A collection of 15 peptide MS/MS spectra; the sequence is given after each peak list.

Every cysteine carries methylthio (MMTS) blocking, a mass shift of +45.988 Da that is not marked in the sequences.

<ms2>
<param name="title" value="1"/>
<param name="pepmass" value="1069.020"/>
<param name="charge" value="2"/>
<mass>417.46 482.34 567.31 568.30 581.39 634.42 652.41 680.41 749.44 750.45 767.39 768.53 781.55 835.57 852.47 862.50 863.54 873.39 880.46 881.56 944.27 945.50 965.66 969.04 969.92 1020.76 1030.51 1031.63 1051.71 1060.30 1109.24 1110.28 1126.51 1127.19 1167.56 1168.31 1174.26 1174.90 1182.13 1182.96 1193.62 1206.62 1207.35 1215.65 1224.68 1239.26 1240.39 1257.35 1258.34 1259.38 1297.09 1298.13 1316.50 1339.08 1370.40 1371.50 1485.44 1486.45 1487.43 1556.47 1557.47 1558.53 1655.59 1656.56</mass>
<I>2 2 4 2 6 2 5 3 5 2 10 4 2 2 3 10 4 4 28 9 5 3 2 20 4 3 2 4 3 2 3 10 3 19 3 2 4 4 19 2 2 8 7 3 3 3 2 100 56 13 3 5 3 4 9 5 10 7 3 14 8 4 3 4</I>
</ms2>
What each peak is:
* 873.39 = y_7
* 944.27 = y_8 +A
* 1257.35 = y_11 +PTD
* 1370.40 = y_12 +I
* 1485.44 = y_13 +D
* 1556.47 = y_14 +A
* 1655.59 = y_15 +V
* 969.04 = y_18^2 +PLA
* 482.34 = b_5
* 581.39 = b_6 +V
* 652.41 = b_7 +A
* 767.39 = b_8 +D
* 880.46 = b_9 +I
* 1193.62 = b_12 +PTD
* 1239.26 = y_11-H2O
* 634.42 = b_7-H2O
* 749.44 = b_8-H2O
* 862.50 = b_9-H2O
* 852.47 = a_9
* 750.45 = b_8-H2O isotope
* 768.53 = b_8 isotope
* 863.54 = b_9-H2O isotope
* 881.56 = b_9 isotope
* 1258.34 = y_11 isotope
* 1371.50 = y_12 isotope
* 1486.45 = y_13 isotope
* 1557.47 = y_14 isotope
Best candidate: LSPLAVADIPTDANQSTFCK, probability 0.90
Calculated monoisotopic mass: 2136.0231 Da
Protein's organism: Bemisia tabaci
Order not fixed by the main ion series: L1-S2, P3-A5, P10-D12, N14-K20

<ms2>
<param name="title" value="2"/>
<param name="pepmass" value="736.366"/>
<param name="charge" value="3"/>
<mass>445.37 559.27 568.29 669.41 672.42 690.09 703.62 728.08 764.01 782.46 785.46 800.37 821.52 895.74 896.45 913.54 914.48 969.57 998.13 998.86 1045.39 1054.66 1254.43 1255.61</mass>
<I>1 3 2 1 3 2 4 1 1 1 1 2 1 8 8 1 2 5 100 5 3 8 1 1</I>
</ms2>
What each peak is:
* 895.74 = y_15^2
* 969.57 = y_16^2 +F
* 998.13 = y_17^2 +G
* 1054.66 = y_18^2 +L
* 703.62 = y_18^3
* 559.27 = y_10-H2O^2
* 1045.39 = y_18-H2O^2
Best candidate: VLGFCDFMLPSDKFPLGFK, probability 0.90
Calculated monoisotopic mass: 2206.0665 Da
Protein's organism: Bemisia tabaci
Order not fixed by the main ion series: C5-K19

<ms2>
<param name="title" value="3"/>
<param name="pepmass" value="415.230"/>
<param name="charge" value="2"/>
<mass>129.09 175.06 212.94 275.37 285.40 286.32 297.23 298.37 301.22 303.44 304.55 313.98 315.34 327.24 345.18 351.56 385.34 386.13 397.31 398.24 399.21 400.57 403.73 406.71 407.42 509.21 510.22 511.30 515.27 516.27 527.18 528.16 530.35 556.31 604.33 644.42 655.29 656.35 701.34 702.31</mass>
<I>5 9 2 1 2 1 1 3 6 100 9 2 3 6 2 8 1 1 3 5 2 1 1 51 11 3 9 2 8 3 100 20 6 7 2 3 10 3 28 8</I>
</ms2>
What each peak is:
* 175.06 = y_1 +R
* 303.44 = y_2 +K
* 515.27 = y_4 +PD
* 644.42 = y_5 +E
* 701.34 = y_6 +G
* 527.18 = b_5
* 655.29 = b_6 +K
* 509.21 = b_5-H2O
* 510.22 = b_5-NH3
* 511.30 = b_5-NH3 isotope
* 516.27 = y_4 isotope
* 528.16 = b_5 isotope
* 656.35 = b_6 isotope
* 702.31 = y_6 isotope
Best candidate: KGEPDKR, probability 0.99
Calculated monoisotopic mass: 828.4454 Da
Protein's organism: Bemisia tabaci
Order not fixed by the main ion series: P4-D5

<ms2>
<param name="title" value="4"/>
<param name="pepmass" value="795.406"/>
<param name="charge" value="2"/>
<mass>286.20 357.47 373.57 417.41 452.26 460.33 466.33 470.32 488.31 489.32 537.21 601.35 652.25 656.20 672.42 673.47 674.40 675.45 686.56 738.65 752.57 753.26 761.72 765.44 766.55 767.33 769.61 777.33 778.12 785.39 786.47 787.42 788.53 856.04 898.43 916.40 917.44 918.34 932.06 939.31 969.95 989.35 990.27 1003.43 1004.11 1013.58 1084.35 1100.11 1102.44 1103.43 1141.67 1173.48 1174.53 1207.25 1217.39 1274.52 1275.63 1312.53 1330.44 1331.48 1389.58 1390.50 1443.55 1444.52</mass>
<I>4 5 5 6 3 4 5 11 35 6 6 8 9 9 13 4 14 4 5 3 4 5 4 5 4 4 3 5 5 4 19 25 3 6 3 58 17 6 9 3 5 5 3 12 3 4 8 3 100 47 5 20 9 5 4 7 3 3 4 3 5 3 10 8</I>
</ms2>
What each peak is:
* 488.31 = y_4
* 601.35 = y_5 +I
* 672.42 = y_6 +A
* 787.42 = y_7 +D
* 916.40 = y_8 +E
* 1173.48 = y_10 +AW
* 1274.52 = y_11 +T
* 1389.58 = y_12 +D
* 674.40 = b_6
* 989.35 = b_9 +EDA
* 1217.39 = b_11 +ID
* 1330.44 = b_12 +L
* 1443.55 = b_13 +I
* 898.43 = y_8-H2O
* 656.20 = b_6-H2O
* 785.39 = b_7-H2O
* 1312.53 = b_12-H2O
* 460.33 = a_5
* 470.32 = b_5-H2O or y_4-H2O
* 1102.44 = y_9 or b_10
* 786.47 = precursor-H2O^2
* 489.32 = y_4 isotope
* 673.47 = y_6 isotope
* 675.45 = b_6 isotope
* 788.53 = y_7 isotope
* 917.44 = y_8 isotope
* 990.27 = b_9 isotope
* 1174.53 = y_10 isotope
* 1275.63 = y_11 isotope
* 1331.48 = b_12 isotope
* 1390.50 = y_12 isotope
* 1444.52 = b_13 isotope
Best candidate: LSDTAWEDAIDLIK, probability 0.99
Calculated monoisotopic mass: 1588.7985 Da
Protein's organism: Bemisia tabaci
Order not fixed by the main ion series: L1-S2, A5-W6

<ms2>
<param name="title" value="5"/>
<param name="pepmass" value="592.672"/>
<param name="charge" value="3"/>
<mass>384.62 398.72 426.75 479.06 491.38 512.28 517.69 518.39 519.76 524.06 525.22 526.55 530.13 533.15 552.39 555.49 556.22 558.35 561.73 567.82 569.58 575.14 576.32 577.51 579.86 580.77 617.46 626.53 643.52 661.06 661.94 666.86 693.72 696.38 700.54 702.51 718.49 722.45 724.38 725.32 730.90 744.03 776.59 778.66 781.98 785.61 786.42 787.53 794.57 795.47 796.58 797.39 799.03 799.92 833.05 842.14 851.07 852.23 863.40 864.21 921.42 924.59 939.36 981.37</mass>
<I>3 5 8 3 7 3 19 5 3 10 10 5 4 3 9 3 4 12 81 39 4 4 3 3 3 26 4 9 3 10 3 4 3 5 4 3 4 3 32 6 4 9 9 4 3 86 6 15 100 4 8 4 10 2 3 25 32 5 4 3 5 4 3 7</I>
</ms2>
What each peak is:
* 724.38 = y_7
* 924.59 = y_9 +SL
* 981.37 = y_10 +G
* 626.53 = y_13^2 +GNV
* 796.58 = y_17^2
* 525.22 = b_6
* 696.38 = b_8 +GN
* 939.36 = b_11 +VGS
* 744.03 = b_16^2
* 794.57 = b_17^2 +T
* 851.07 = b_18^2 +L
* 787.53 = y_17-H2O^2
* 517.69 = b_12-H2O^2
* 785.61 = b_17-H2O^2
* 842.14 = b_18-H2O^2
* 725.32 = y_7 isotope
Best candidate: LALGAVGNVGSLPHISTLG, probability 0.99
Calculated monoisotopic mass: 1774.9941 Da
Protein's organism: Bemisia tabaci
Order not fixed by the main ion series: L1-A2, L3-V6, G7-N8, P13-S16

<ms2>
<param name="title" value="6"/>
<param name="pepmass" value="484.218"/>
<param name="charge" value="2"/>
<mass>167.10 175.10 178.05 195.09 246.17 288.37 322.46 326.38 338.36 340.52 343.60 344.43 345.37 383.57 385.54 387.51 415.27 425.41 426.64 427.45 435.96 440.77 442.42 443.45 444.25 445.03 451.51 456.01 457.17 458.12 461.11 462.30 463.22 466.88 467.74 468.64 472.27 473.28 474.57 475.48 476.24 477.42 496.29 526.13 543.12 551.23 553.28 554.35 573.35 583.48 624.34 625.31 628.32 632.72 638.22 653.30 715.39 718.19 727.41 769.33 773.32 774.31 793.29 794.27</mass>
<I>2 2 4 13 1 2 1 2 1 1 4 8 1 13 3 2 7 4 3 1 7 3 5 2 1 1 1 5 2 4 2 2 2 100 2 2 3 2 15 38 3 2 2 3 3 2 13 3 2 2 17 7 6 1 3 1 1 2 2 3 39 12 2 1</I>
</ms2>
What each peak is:
* 425.41 = y_3 +HLR
* 496.29 = y_4 +A
* 553.28 = y_5 +G
* 624.34 = y_6 +A
* 773.32 = y_7 +C
* 195.09 = b_2 +GH
* 415.27 = b_4 +CA
* 472.27 = b_5 +G
* 543.12 = b_6 +A
* 793.29 = b_8 +HL
* 475.48 = precursor-H2O^2
* 554.35 = y_5 isotope
* 625.31 = y_6 isotope
* 774.31 = y_7 isotope
* 794.27 = b_8 isotope
Best candidate: GHCAGAHLR, probability 0.90
Calculated monoisotopic mass: 966.4276 Da
Protein's organism: Bemisia tabaci
Order not fixed by the main ion series: G1-H2, H7-L8

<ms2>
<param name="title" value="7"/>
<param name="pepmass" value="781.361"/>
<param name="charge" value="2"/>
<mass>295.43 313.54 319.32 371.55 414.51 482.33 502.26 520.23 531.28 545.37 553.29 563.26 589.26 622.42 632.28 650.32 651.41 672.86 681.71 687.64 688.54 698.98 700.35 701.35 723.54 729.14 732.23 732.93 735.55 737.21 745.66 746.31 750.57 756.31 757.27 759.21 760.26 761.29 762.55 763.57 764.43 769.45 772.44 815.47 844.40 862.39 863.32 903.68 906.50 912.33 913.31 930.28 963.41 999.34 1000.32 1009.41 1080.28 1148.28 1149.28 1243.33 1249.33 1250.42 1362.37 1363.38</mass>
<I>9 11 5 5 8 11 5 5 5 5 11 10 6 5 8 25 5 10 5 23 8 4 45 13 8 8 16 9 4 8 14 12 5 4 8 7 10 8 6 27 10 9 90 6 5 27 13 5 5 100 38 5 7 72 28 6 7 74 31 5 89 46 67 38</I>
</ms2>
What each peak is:
* 319.32 = y_3 +GSR
* 482.33 = y_4 +Y
* 553.29 = y_5 +A
* 700.35 = y_6 +F
* 815.47 = y_7 +D
* 912.33 = y_8 +P
* 999.34 = y_9 +S
* 1148.28 = y_10 +C
* 1249.33 = y_11 +T
* 1362.37 = y_12 +L
* 681.71 = y_12^2
* 746.31 = y_13^2 +K
* 414.51 = b_4
* 563.26 = b_5 +C
* 650.32 = b_6 +S
* 862.39 = b_8 +PD
* 1009.41 = b_9 +F
* 672.86 = y_12-H2O^2
* 545.37 = b_5-H2O
* 632.28 = b_6-H2O
* 844.40 = b_8-H2O
* 772.44 = precursor-H2O^2
* 651.41 = b_6 isotope
* 701.35 = y_6 isotope
* 863.32 = b_8 isotope
* 913.31 = y_8 isotope
* 1000.32 = y_9 isotope
* 1149.28 = y_10 isotope
* 1250.42 = y_11 isotope
* 1363.38 = y_12 isotope
Best candidate: AKLTCSPDFAYGSR, probability 0.99
Calculated monoisotopic mass: 1560.7065 Da
Protein's organism: Bemisia tabaci
Order not fixed by the main ion series: G12-R14

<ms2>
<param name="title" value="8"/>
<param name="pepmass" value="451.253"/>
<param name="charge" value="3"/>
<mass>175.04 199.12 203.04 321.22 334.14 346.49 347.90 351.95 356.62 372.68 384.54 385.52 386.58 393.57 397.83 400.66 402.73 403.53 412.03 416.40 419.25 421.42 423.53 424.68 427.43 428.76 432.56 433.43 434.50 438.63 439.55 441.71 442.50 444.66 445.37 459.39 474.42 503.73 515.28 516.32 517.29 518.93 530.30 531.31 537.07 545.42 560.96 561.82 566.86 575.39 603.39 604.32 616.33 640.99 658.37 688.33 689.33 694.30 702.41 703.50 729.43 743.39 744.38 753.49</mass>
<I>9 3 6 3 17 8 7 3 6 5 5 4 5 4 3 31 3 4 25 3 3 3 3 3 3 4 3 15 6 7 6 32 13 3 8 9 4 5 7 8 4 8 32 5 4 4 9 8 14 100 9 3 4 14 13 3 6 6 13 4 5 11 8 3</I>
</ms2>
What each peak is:
* 459.39 = y_4
* 530.30 = y_5 +A
* 658.37 = y_6 +Q
* 575.39 = y_10^2
* 640.99 = y_11^2 +M
* 203.04 = b_2 +AM
* 694.30 = b_6
* 412.03 = b_7^2 +Q
* 603.39 = b_11^2
* 175.04 = a_2
* 346.49 = y_9^3 or y_3
* 445.37 = precursor-H2O^3
* 531.31 = y_5 isotope
Best candidate: AMLHQIQALAQK, probability 0.90
Calculated monoisotopic mass: 1350.7442 Da
Protein's organism: Bemisia tabaci
Order not fixed by the main ion series: L3-I6, L9-Q11

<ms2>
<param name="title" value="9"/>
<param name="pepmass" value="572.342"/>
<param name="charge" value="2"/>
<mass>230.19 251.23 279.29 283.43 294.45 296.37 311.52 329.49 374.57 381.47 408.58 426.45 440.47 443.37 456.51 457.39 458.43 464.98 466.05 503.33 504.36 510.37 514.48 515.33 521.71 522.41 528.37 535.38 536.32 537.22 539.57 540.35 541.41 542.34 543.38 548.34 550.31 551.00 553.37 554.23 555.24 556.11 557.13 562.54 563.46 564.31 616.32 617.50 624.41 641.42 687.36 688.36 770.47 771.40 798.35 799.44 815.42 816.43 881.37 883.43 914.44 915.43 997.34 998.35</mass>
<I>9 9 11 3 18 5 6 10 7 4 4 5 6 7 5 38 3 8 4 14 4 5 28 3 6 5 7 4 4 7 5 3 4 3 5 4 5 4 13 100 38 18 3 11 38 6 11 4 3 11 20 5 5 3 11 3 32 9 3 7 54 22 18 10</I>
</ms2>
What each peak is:
* 503.33 = y_4
* 616.32 = y_5 +I
* 687.36 = y_6 +A
* 815.42 = y_7 +Q
* 914.44 = y_8 +V
* 230.19 = b_2 +TK
* 457.39 = b_4 +VQ
* 528.37 = b_5 +A
* 641.42 = b_6 +I
* 770.47 = b_7 +E
* 883.43 = b_8 +L
* 997.34 = b_9 +N
* 798.35 = y_7-NH3
* 510.37 = b_5-H2O
* 624.41 = b_6-NH3
* 563.46 = precursor-H2O^2
* 458.43 = b_4 isotope
* 504.36 = y_4 isotope
* 617.50 = y_5 isotope
* 688.36 = y_6 isotope
* 771.40 = b_7 isotope
* 799.44 = y_7-NH3 isotope
* 816.43 = y_7 isotope
* 915.43 = y_8 isotope
* 998.35 = b_9 isotope
Best candidate: TKVQAIELNK, probability 0.99
Calculated monoisotopic mass: 1142.6659 Da
Protein's organism: Bemisia tabaci
Order not fixed by the main ion series: T1-K2

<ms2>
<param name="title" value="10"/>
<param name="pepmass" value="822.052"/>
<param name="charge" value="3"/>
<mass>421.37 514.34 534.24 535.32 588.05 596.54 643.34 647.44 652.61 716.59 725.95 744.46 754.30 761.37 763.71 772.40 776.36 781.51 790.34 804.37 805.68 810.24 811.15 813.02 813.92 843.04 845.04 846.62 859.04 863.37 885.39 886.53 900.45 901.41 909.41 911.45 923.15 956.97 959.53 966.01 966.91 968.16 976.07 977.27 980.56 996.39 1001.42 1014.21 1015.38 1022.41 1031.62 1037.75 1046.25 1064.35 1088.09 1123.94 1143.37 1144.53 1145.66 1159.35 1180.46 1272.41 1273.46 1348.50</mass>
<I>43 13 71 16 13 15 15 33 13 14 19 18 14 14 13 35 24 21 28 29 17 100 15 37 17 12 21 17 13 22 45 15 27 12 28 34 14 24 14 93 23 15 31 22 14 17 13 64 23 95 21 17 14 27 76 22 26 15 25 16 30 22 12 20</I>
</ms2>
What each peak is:
* 421.37 = y_3 +MDR
* 534.24 = y_4 +L
* 647.44 = y_5 +I
* 776.36 = y_6 +E
* 863.37 = y_7 +S
* 1064.35 = y_9 +SN
* 725.95 = y_12^2 +EEQ
* 790.34 = y_13^2 +E
* 911.45 = y_15^2 +EL
* 976.07 = y_16^2 +E
* 514.34 = b_5
* 643.34 = b_6 +E
* 772.40 = b_7 +E
* 885.39 = b_8 +L
* 1143.37 = b_10 +EE
* 1272.41 = b_11 +E
* 744.46 = b_13^2 +QS
* 845.04 = b_15^2 +NS
* 909.41 = b_16^2 +E
* 966.01 = b_17^2 +I
* 1022.41 = b_18^2 +L
* 1088.09 = b_19^2 +M
* 1145.66 = b_20^2 +D
* 959.53 = y_8-H2O
* 754.30 = b_7-H2O
* 996.39 = b_9-H2O
* 900.45 = b_16-H2O^2
* 956.97 = b_17-H2O^2
* 535.32 = y_4 isotope
* 886.53 = b_8 isotope
* 1144.53 = b_10 isotope
* 1273.46 = b_11 isotope
Best candidate: ISALEEELEEEQSNSEILMDR, probability 0.99
Calculated monoisotopic mass: 2463.1323 Da
Protein's organism: Bemisia tabaci
Order not fixed by the main ion series: I1-E5

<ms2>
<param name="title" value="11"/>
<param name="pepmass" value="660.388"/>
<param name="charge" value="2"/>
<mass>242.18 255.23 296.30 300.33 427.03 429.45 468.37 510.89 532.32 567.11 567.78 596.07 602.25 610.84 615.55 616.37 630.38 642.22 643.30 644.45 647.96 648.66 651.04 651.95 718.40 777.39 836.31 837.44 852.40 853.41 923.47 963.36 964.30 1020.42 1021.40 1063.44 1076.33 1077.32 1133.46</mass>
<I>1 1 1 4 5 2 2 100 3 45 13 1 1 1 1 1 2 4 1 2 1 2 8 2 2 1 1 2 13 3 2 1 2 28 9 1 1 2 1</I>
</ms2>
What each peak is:
* 852.40 = y_8
* 427.03 = y_8^2
* 1020.42 = y_10 +PA
* 510.89 = y_10^2
* 567.11 = y_11^2 +L
* 300.33 = b_3 +SVL
* 468.37 = b_5 +PA
* 853.41 = y_8 isotope
* 1021.40 = y_10 isotope
Best candidate: SVLPAPVNIGPQK, probability 0.90
Calculated monoisotopic mass: 1318.7609 Da
Protein's organism: Bemisia tabaci
Order not fixed by the main ion series: S1-V2, P4-A5, P6-K13

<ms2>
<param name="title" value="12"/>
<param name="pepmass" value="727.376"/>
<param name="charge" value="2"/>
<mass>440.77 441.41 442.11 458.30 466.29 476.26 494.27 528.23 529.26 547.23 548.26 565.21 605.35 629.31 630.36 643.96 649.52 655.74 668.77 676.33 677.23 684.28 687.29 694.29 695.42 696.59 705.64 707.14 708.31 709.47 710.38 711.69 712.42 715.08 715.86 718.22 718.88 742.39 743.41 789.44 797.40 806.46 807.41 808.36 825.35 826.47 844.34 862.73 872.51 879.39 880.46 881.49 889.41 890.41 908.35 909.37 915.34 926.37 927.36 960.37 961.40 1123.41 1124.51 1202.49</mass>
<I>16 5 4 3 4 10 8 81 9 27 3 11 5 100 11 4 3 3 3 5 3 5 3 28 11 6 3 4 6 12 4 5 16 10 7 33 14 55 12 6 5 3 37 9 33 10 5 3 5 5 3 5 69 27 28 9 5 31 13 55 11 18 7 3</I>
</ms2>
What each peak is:
* 528.23 = y_5
* 629.31 = y_6 +T
* 742.39 = y_7 +I
* 889.41 = y_8 +F
* 960.37 = y_9 +A
* 1123.41 = y_10 +Y
* 494.27 = b_5
* 565.21 = b_6 +A
* 712.42 = b_7 +F
* 825.35 = b_8 +I
* 926.37 = b_9 +T
* 476.26 = b_5-H2O
* 547.23 = b_6-H2O
* 694.29 = b_7-H2O
* 807.41 = b_8-H2O
* 908.35 = b_9-H2O
* 684.28 = a_7
* 797.40 = a_8
* 718.22 = precursor-H2O^2
* 529.26 = y_5 isotope
* 548.26 = b_6-H2O isotope
* 630.36 = y_6 isotope
* 695.42 = b_7-H2O isotope
* 743.41 = y_7 isotope
* 808.36 = b_8-H2O isotope
* 826.47 = b_8 isotope
* 890.41 = y_8 isotope
* 909.37 = b_9-H2O isotope
* 927.36 = b_9 isotope
* 961.40 = y_9 isotope
* 1124.51 = y_10 isotope
Best candidate: TGTAYAFITPANAR, probability 0.99
Calculated monoisotopic mass: 1452.7361 Da
Protein's organism: Bemisia tabaci
Order not fixed by the main ion series: T1-A4, P10-R14

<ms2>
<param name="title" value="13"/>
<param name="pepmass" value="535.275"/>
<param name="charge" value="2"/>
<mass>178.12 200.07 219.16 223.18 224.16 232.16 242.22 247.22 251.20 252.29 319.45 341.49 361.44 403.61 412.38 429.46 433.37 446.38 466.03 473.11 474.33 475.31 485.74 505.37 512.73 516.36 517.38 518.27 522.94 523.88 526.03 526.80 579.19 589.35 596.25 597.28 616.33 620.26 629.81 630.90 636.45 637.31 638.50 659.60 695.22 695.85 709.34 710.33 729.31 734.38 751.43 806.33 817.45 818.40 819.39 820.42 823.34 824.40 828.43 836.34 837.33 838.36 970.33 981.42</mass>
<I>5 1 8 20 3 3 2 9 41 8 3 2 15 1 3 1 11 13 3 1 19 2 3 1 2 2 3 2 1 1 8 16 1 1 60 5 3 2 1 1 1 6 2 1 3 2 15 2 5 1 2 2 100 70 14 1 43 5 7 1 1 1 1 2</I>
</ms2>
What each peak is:
* 232.16 = y_2 +GR
* 433.37 = y_4 +NS
* 596.25 = y_5 +Y
* 709.34 = y_6 +I
* 823.34 = y_7 +N
* 412.38 = y_7^2
* 485.74 = y_8^2 +F
* 247.22 = b_2 +VF
* 361.44 = b_3 +N
* 474.33 = b_4 +I
* 637.31 = b_5 +Y
* 806.33 = y_7-NH3
* 620.26 = b_5-NH3
* 219.16 = a_2
* 446.38 = a_4
* 475.31 = b_4 isotope
* 597.28 = y_5 isotope
* 638.50 = b_5 isotope
* 710.33 = y_6 isotope
* 824.40 = y_7 isotope
Best candidate: VFNIYNSGR, probability 0.99
Calculated monoisotopic mass: 1068.5352 Da
Protein's organism: Bemisia tabaci
Order not fixed by the main ion series: N6-S7, G8-R9

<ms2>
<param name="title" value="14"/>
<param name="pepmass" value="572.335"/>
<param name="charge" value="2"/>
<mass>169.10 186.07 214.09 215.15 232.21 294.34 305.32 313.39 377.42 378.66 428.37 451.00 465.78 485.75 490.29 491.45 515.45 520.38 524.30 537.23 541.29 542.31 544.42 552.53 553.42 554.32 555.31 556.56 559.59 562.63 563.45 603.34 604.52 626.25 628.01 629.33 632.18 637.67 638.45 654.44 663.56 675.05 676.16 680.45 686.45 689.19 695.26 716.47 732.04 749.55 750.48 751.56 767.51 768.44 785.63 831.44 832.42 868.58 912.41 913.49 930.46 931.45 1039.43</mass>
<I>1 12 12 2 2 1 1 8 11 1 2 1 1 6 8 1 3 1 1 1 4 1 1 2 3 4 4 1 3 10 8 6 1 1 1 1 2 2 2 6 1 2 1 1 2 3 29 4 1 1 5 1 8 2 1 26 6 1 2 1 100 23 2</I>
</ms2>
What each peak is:
* 490.29 = y_4
* 603.34 = y_5 +I
* 716.47 = y_6 +L
* 831.44 = y_7 +D
* 930.46 = y_8 +V
* 515.45 = y_9^2 +V
* 214.09 = b_2 +NV
* 313.39 = b_3 +V
* 541.29 = b_5 +DL
* 654.44 = b_6 +I
* 767.51 = b_7 +I
* 912.41 = y_8-H2O
* 750.48 = b_7-NH3
* 186.07 = a_2
* 491.45 = y_4 isotope
* 542.31 = b_5 isotope
* 604.52 = y_5 isotope
* 751.56 = b_7-NH3 isotope
* 768.44 = b_7 isotope
* 832.42 = y_7 isotope
* 931.45 = y_8 isotope
Best candidate: NVVDLIITEK, probability 0.99
Calculated monoisotopic mass: 1142.6547 Da
Protein's organism: Bemisia tabaci
Order not fixed by the main ion series: T8-K10

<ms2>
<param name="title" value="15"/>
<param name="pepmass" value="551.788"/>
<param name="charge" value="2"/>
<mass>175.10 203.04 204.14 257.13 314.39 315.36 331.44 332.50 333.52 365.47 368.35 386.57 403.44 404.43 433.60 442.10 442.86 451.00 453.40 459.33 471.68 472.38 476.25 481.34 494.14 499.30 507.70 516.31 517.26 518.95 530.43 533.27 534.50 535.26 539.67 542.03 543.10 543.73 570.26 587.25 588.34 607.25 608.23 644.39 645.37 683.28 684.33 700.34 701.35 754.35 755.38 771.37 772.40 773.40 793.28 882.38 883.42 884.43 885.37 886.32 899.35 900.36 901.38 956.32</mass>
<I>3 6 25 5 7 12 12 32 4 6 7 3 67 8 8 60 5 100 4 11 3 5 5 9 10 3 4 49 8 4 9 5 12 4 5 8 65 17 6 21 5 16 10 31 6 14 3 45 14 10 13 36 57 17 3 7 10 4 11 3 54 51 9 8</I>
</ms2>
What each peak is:
* 204.14 = y_2 +GK
* 516.31 = y_5 +IAQ
* 644.39 = y_6 +Q
* 772.40 = y_7 +Q
* 451.00 = y_8^2 +Q
* 203.04 = b_2 +AM
* 459.33 = b_4 +QQ
* 587.25 = b_5 +Q
* 700.34 = b_6 +I
* 771.37 = b_7 +A
* 899.35 = b_8 +Q
* 956.32 = b_9 +G
* 499.30 = y_5-NH3
* 755.38 = y_7-NH3
* 883.42 = y_8-NH3
* 442.10 = b_4-NH3
* 570.26 = b_5-NH3
* 683.28 = b_6-NH3
* 754.35 = b_7-NH3
* 882.38 = b_8-NH3
* 175.10 = a_2
* 543.10 = precursor-H2O^2
* 517.26 = y_5 isotope
* 588.34 = b_5 isotope
* 645.37 = y_6 isotope
* 684.33 = b_6-NH3 isotope
* 701.35 = b_6 isotope
* 773.40 = y_7 isotope
* 884.43 = y_8-NH3 isotope
Best candidate: AMQQQIAQGK, probability 0.99
Calculated monoisotopic mass: 1101.5601 Da
Order not fixed by the main ion series: A1-M2

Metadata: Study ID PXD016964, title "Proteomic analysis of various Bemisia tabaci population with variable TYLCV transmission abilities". The material is from Bemisia tabaci. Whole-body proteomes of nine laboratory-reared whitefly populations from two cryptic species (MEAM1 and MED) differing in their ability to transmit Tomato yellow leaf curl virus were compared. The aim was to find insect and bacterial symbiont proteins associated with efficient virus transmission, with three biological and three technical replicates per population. Experimental condition: material: whole adult insects; medium: cotton seedlings. The peptides come from proteins digested with trypsin. Data were collected on LTQ Orbitrap Velos. Fragment m/z values are accurate only to about 0.5.